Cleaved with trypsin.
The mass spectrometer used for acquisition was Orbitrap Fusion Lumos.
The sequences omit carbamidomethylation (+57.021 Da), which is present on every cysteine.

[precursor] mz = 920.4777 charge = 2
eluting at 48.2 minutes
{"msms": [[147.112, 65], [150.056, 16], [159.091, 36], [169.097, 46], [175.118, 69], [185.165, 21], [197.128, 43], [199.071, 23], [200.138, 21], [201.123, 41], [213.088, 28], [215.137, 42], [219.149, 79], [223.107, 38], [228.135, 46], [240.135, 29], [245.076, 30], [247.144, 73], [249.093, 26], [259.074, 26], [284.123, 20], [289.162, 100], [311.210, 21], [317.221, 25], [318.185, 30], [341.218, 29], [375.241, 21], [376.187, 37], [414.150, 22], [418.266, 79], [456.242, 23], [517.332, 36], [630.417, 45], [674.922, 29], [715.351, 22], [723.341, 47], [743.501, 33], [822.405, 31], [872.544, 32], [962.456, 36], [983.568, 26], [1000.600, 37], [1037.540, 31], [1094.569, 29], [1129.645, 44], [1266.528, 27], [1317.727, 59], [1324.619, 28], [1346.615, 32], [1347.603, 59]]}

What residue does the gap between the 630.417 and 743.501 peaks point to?
The step is 113.084; leucine or isoleucine (L/I) has residue mass 113.084 and matches it.

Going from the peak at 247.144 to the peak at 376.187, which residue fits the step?
The peaks are 129.043 apart, matching glutamate (E) with residue mass 129.043.

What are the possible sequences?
{"FVEM[Oxidation]STEQEILVTGIK": "99%"}

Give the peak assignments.
219.149 a2 | 418.266 y4 | 247.144 b2 | 147.112 y1 | 1317.727 y12 | 630.417 y6 | 1129.645 y10 | 1000.600 y9 | 376.187 b3 | 517.332 y5 | 743.501 y7 | 872.544 y8 | 983.568 y9-NH3 | 317.221 y3

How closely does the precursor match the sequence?
The calculated value is m/z 920.4741, and the resulting error is +4.0 ppm.